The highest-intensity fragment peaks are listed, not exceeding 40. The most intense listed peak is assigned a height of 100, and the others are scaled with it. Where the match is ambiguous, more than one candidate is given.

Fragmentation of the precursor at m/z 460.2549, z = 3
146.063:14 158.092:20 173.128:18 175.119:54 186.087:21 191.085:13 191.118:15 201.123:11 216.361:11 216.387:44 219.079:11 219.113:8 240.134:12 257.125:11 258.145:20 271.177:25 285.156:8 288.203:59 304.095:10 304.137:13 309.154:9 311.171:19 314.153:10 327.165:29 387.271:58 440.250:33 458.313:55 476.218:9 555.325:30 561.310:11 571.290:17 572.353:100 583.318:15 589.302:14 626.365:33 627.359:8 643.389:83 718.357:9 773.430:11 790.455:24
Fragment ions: 175.119 [y_1], 288.203 [y_2], 387.271 [y_3], 458.313 [y_4], 572.353 [y_5], 643.389 [y_6], 790.455 [y_7], 219.079 [b_2], 476.218 [b_5], 589.302 [b_6], 158.092 [y_1-NH3], 271.177 [y_2-NH3], 555.325 [y_5-NH3], 626.365 [y_6-NH3], 773.430 [y_7-NH3], 314.153 [b_3-H2O], 571.290 [b_6-H2O], 718.357 [b_7-H2O], 191.085 [a_2], 561.310 [a_6], 173.128 [SL-CO internal], 186.087 [AN internal], 191.118 [FA-CO internal], 201.123 [SL internal], 219.113 [FA internal], 240.134 [LSG-H2O internal], 257.125 [ANA internal], 258.145 [LSG internal], 285.156 [NAV internal]
Possible sequences: {"MSLSGLFANAVLR": "99%"}
PTMs: none; Calculated mass: 1377.7439 Da; Bond coverage: 9 of 12; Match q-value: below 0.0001; Order taken from the database: M1-S2, L3-G5

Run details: The origin of the sample is Bos taurus. The sample: material: anterior pituitary; time: 21 weeks of age. Protease used: trypsin. The fragmentation method was HCD, and the measurements were made on Q Exactive HF.